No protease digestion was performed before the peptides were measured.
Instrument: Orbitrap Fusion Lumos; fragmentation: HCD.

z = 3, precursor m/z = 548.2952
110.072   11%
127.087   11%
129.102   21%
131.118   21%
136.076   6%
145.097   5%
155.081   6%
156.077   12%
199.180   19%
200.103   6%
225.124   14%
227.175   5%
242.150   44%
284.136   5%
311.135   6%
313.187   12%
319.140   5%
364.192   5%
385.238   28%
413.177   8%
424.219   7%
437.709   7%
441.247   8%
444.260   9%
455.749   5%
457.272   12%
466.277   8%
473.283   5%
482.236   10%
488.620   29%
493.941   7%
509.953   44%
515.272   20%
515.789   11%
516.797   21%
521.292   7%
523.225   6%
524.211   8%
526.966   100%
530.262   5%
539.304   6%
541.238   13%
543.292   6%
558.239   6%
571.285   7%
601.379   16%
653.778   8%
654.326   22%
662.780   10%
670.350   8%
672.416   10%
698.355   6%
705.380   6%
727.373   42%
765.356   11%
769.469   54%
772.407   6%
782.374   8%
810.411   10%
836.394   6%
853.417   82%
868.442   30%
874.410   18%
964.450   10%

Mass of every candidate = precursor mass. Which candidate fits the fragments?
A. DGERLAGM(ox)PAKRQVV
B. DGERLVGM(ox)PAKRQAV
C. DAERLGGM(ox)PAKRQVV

B: DGERLVGM(ox)PAKRQAV.

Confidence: 99%
Fragment matches: parent-CH4SO+++ 526.966, y7 769.469, y14+++ 509.953, b7 727.373, y7++ 385.238, b8 874.410, y5 601.379, y6 672.416, b8-CH4SO 810.411, b6 670.350, b5 571.285, b8++ 437.709, a5 543.292, y4 473.283, b7++ 364.192
Likely co-fragmented peptide: LQAQIQEQH, 2+, precursor 547.78. Ions: y1 156.077, b2 242.150, y2 284.136, b3 313.187, y3 413.177, b4 441.247, y4 541.238, y5 654.326, y7 853.417